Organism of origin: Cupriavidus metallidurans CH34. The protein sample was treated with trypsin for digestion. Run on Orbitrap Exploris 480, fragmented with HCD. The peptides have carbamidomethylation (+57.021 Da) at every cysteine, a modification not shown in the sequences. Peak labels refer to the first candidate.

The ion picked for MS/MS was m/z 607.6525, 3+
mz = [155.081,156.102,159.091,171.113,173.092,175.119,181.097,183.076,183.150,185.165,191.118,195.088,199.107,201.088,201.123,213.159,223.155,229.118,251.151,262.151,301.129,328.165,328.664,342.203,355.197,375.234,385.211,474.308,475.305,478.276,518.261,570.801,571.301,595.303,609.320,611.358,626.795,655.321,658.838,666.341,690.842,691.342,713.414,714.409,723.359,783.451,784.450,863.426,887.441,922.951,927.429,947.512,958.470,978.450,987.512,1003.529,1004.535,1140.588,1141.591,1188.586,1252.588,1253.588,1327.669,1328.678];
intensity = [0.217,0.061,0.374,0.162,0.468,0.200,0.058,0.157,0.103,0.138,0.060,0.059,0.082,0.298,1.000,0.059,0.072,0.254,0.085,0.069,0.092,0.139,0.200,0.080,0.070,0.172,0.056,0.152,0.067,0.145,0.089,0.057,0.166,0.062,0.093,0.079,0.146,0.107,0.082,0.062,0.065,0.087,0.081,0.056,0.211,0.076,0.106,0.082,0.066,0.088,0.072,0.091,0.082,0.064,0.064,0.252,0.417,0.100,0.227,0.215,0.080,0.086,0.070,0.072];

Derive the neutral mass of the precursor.
1819.936 Da, calculated as (m/z − 1.00728) × 3.

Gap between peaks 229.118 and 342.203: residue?
Gap: 113.085 | Match: leucine or isoleucine (L/I) | Residue mass: 113.084

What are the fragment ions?
201.123  a2
229.118  b2
1188.586  y12-CH4SO
723.359  y7
175.119  y1
626.795  y12(2+)
478.276  y4
609.320  y5
691.342  y13(2+)+i
1253.588  y12+i
863.426  y9-CH4SO
342.203  b3
1252.588  y12
927.429  y9
690.842  y13(2+)
978.450  y10-CH4SO
666.341  y6

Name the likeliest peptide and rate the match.
DIIVKPLDGM[+15.9949]GGMGVFR
Match confidence: 99%
Likely interfering peptide: EAFPTGVYHLAAGGETTWHGYATHVLSR (5+), giving b2 201.088, y2 262.151, y3 375.234, y7 783.451, y9 1003.529, y10 1140.588